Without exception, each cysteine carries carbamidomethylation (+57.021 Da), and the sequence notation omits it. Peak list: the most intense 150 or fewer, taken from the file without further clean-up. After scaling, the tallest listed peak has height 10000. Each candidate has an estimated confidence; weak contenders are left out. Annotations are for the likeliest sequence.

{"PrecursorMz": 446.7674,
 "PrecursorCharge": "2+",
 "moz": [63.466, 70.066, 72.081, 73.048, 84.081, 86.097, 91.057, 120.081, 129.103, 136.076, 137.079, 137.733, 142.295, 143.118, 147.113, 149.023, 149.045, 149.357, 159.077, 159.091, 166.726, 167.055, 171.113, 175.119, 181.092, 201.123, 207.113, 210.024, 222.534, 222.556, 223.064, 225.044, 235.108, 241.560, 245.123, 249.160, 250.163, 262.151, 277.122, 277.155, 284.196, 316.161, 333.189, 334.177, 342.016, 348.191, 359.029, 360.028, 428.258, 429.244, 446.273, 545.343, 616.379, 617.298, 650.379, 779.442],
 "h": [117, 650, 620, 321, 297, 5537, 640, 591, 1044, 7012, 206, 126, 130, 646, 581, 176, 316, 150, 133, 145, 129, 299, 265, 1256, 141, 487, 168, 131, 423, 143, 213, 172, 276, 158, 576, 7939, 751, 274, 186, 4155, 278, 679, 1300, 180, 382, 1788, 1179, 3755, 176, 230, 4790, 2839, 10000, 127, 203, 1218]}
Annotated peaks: 72.081 = imm(V), 86.097 = imm(L/I), 136.076 = imm(Y), 137.079 = imm(Y) iso1, 143.118 = internal-AV-CO, 159.077 = internal-AS, 171.113 = internal-AV, 175.119 = y1, 207.113 = internal-YA-CO, 235.108 = internal-YA, 245.123 = y2-NH3, 249.160 = a2, 250.163 = a2 iso1, 262.151 = y2, 277.155 = b2, 284.196 = internal-AVI, 316.161 = y3-NH3, 333.189 = y3, 334.177 = internal-YAV, 348.191 = b3, 428.258 = y4-H2O, 545.343 = y5, 616.379 = y6, 779.442 = y7
Shortlist:
1) LYAVIASR	confident
Modified residues: none
Elemental formula: C41H69N11O11
Calculated monoisotopic mass: 891.5178 Da
Error: +2.7 ppm
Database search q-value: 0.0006
Order not fixed by the main ion series: V4-I5

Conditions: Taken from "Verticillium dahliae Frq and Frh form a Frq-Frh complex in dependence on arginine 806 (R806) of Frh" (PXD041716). Taxonomy: Verticillium dahliae JR2. Experimental condition: strain: JR2; material: mycelium; medium: simulated xylem medium; time: 2 days; extract: GFP pull-down eluate. Proteolytic enzyme: trypsin. MS instrument: Q Exactive HF. Fragment peaks have been charge-reduced to 1+ wherever their charge could be determined.